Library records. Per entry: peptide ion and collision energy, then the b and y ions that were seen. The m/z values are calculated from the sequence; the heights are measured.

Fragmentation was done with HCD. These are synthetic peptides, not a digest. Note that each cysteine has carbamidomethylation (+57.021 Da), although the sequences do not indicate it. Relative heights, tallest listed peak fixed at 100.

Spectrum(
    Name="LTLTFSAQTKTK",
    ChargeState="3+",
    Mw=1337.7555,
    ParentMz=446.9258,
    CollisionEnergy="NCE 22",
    ions=[
    (147.113, 4, "y1"),
    (215.139, 32, "b2"),
    (248.160, 2, "y2"),
    (338.703, 1, "y6^2"),
    (382.219, 3, "y7^2"),
    (455.753, 23, "y8^2"),
    (477.303, 5, "y4"),
    (506.277, 38, "y9^2"),
    (562.819, 100, "y10^2"),
    (596.832, 2, "b11^2"),
    (605.362, 5, "y5"),
    (613.343, 52, "y11^2"),
    (676.399, 4, "y6"),
    (763.431, 9, "y7"),
    (910.499, 7, "y8"),
    (1011.547, 3, "y9")
]
)

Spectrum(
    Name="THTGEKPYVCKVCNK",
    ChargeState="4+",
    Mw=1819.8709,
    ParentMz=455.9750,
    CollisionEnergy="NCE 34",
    ions=[
    (131.081, 4, "y2^2"),
    (147.113, 32, "y1"),
    (239.114, 100, "b2"),
    (260.631, 4, "y4^2"),
    (261.156, 14, "y2"),
    (324.679, 4, "y5^2"),
    (340.162, 14, "b3"),
    (389.860, 34, "y9^3"),
    (397.183, 10, "b4"),
    (404.694, 13, "y6^2"),
    (421.186, 41, "y3"),
    (454.228, 20, "y7^2"),
    (457.722, 4, "b8^2"),
    (494.579, 6, "y12^3"),
    (520.255, 36, "y4"),
    (526.226, 18, "b5"),
    (528.262, 10, "y13^3"),
    (535.760, 23, "y8^2"),
    (584.286, 43, "y9^2"),
    (587.271, 3, "b10^2"),
    (648.350, 24, "y5"),
    (654.321, 3, "b6"),
    (741.366, 4, "y12^2"),
    (808.380, 34, "y6"),
    (907.449, 20, "y7"),
    (1070.512, 7, "y8"),
    (1167.565, 4, "y9")
]
)

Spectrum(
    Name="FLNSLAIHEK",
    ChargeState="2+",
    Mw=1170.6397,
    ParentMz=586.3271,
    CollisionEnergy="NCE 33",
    ions=[
    (147.113, 17, "y1"),
    (261.160, 30, "b2"),
    (276.155, 5, "y2"),
    (375.203, 6, "b3"),
    (399.229, 2, "y7^2"),
    (413.214, 48, "y3"),
    (456.251, 4, "y8^2"),
    (462.235, 3, "b4"),
    (512.793, 5, "y9^2"),
    (526.298, 18, "y4"),
    (597.336, 39, "y5"),
    (710.420, 23, "y6"),
    (797.452, 46, "y7"),
    (911.495, 100, "y8"),
    (1024.579, 14, "y9")
]
)

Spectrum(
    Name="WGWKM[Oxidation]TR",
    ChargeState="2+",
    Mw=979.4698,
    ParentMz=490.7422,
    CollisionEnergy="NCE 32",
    ions=[
    (175.119, 21, "y1"),
    (244.108, 42, "b2"),
    (276.167, 18, "y2"),
    (369.192, 53, "y5^2"),
    (397.703, 95, "y6^2"),
    (423.202, 61, "y3"),
    (430.187, 11, "b3"),
    (551.297, 87, "y4"),
    (737.376, 45, "y5"),
    (794.398, 100, "y6")
]
)

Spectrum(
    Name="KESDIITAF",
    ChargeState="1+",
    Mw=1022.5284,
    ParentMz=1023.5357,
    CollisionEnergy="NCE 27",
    ions=[
    (258.145, 8, "b2"),
    (338.171, 2, "y3"),
    (345.177, 4, "b3"),
    (451.255, 1, "y4"),
    (460.204, 27, "b4"),
    (573.288, 65, "b5"),
    (686.372, 100, "b6"),
    (787.420, 47, "b7"),
    (858.457, 83, "b8")
]
)

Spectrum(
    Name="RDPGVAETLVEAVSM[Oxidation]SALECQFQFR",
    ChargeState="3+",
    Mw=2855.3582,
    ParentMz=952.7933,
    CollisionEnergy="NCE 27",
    ions=[
    (175.119, 38, "y1"),
    (272.135, 12, "b2"),
    (322.187, 60, "y2"),
    (450.246, 32, "y3"),
    (470.248, 23, "b9^2"),
    (519.783, 59, "b10^2"),
    (525.278, 24, "b5"),
    (584.304, 46, "b11^2"),
    (597.314, 49, "y4"),
    (619.822, 88, "b12^2"),
    (669.357, 32, "b13^2"),
    (725.358, 35, "b7"),
    (826.405, 18, "b8"),
    (885.404, 98, "y6"),
    (939.489, 52, "b9"),
    (1014.446, 100, "y7"),
    (1038.558, 41, "b10"),
    (1127.530, 74, "y8"),
    (1167.600, 41, "b11"),
    (1198.567, 36, "y9"),
    (1238.638, 66, "b12"),
    (1244.596, 12, "y22^2"),
    (1285.599, 55, "y10"),
    (1337.706, 63, "b13"),
    (1424.738, 16, "b14"),
    (1519.667, 47, "y12")
]
)

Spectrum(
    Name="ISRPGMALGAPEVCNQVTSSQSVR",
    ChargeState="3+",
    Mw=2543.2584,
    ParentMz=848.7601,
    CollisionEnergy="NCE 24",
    ions=[
    (663.342, 29, "y6"),
    (764.390, 100, "y7"),
    (795.881, 57, "y14^2"),
    (841.411, 43, "b16^2"),
    (863.458, 43, "y8"),
    (890.945, 29, "b17^2"),
    (954.519, 71, "b10"),
    (1105.560, 14, "y10"),
    (1265.590, 14, "y11")
]
)

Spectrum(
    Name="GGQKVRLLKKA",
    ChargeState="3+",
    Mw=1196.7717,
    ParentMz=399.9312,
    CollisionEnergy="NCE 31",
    ions=[
    (115.050, 57, "b2"),
    (218.150, 61, "y2"),
    (243.109, 20, "b3"),
    (313.690, 30, "b6^2"),
    (346.245, 13, "y3"),
    (364.761, 20, "y6^2"),
    (371.204, 4, "b4"),
    (414.295, 59, "y7^2"),
    (426.774, 17, "b8^2"),
    (459.329, 4, "y4"),
    (470.272, 7, "b5"),
    (478.342, 100, "y8^2"),
    (490.822, 63, "b9^2"),
    (542.372, 22, "y9^2"),
    (554.869, 13, "b10^2"),
    (570.882, 7, "y10^2"),
    (626.373, 6, "b6"),
    (852.541, 17, "b8"),
    (980.636, 13, "b9")
]
)

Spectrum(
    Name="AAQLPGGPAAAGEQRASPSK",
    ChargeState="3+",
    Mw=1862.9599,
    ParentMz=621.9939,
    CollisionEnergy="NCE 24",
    ions=[
    (143.081, 2, "b2"),
    (271.140, 22, "b3"),
    (384.224, 8, "b4"),
    (635.331, 1, "y13^2"),
    (663.842, 1, "y14^2"),
    (692.352, 4, "y15^2"),
    (740.879, 100, "y16^2"),
    (797.421, 11, "y17^2"),
    (861.450, 2, "y18^2")
]
)

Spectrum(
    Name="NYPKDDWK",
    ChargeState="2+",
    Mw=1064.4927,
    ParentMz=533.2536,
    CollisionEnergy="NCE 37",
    ions=[
    (147.113, 31, "y1"),
    (278.114, 9, "b2"),
    (333.192, 78, "y2"),
    (346.174, 2, "y5^2"),
    (375.166, 5, "b3"),
    (394.701, 22, "y6^2"),
    (448.219, 14, "y3"),
    (476.232, 3, "y7^2"),
    (563.246, 28, "y4"),
    (691.341, 22, "y5"),
    (733.315, 7, "b6"),
    (788.394, 100, "y6"),
    (951.457, 2, "y7")
]
)

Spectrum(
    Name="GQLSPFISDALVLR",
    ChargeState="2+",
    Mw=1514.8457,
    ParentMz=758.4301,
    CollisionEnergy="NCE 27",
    ions=[
    (175.119, 3, "y1"),
    (186.087, 44, "b2"),
    (288.203, 5, "y2"),
    (299.171, 22, "b3"),
    (386.203, 24, "b4"),
    (387.271, 3, "y3"),
    (500.355, 2, "y4"),
    (565.832, 44, "y10^2"),
    (571.393, 6, "y5"),
    (609.348, 17, "y11^2"),
    (630.325, 2, "b6"),
    (686.420, 5, "y6"),
    (743.409, 4, "b7"),
    (773.452, 29, "y7"),
    (886.536, 13, "y8"),
    (1033.604, 8, "y9"),
    (1130.657, 100, "y10"),
    (1217.689, 29, "y11"),
    (1330.773, 11, "y12")
]
)

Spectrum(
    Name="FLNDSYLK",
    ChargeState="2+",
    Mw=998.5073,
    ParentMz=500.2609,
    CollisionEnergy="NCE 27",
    ions=[
    (147.113, 5, "y1"),
    (260.197, 4, "y2"),
    (261.160, 23, "b2"),
    (375.203, 2, "b3"),
    (423.260, 2, "y3"),
    (426.727, 3, "y7^2"),
    (490.230, 1, "b4"),
    (510.292, 7, "y4"),
    (625.319, 9, "y5"),
    (739.362, 100, "y6"),
    (852.446, 21, "y7")
]
)

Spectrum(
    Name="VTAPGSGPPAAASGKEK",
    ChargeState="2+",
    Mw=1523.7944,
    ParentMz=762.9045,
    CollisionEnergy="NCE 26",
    ions=[
    (201.123, 1, "b2"),
    (276.155, 1, "y2"),
    (478.264, 1, "y10^2"),
    (513.267, 2, "b6"),
    (548.304, 1, "y5"),
    (570.288, 3, "b7"),
    (578.801, 1, "y13^2"),
    (619.341, 2, "y6"),
    (627.328, 100, "y14^2"),
    (662.846, 30, "y15^2"),
    (690.378, 1, "y7"),
    (713.370, 4, "y16^2"),
    (858.468, 1, "y9"),
    (955.521, 9, "y10"),
    (1012.542, 6, "y11"),
    (1099.574, 2, "y12"),
    (1156.596, 3, "y13"),
    (1253.648, 8, "y14")
]
)

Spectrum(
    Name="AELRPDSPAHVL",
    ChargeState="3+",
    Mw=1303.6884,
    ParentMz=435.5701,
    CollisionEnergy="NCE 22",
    ions=[
    (132.102, 1, "y1"),
    (201.087, 20, "b2"),
    (231.170, 2, "y2"),
    (235.640, 2, "b4^2"),
    (268.663, 4, "y5^2"),
    (385.196, 3, "b7^2"),
    (418.219, 1, "y8^2"),
    (439.266, 1, "y4"),
    (470.272, 1, "b4"),
    (496.270, 9, "y9^2"),
    (536.319, 5, "y5"),
    (537.770, 5, "b10^2"),
    (552.812, 100, "y10^2"),
    (617.333, 26, "y11^2"),
    (623.351, 2, "y6"),
    (682.352, 2, "b6"),
    (769.384, 3, "b7"),
    (835.431, 2, "y8"),
    (937.474, 1, "b9")
]
)